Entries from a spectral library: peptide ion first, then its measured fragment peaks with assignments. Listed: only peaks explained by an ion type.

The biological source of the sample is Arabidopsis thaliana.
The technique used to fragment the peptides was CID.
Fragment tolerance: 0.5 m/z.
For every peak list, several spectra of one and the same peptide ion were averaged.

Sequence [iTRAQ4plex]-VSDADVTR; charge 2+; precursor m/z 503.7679
> 276.24/5.9 = y2+
> 331.31/4.5 = b2+
> 358.32/3.7 = y3-NH3+
> 375.33/89.9 = y3+
> 376.32/13.0 = y3+ isotope
> 446.26/84.7 = b3+
> 447.27/17.4 = b3+ isotope
> 490.29/8.2 = y4+
> 517.25/7.5 = b4+
> 632.28/97.9 = b5+
> 633.28/23.4 = b5+ isotope
> 676.34/13.5 = y6+
> 731.41/17.6 = b6+
> 732.36/5.6 = b6+ isotope
> 763.38/100.0 = y7+
> 764.37/31.4 = y7+ isotope
> 814.38/4.5 = b7-H2O+
> 832.53/3.4 = b7+
Reliability: 99%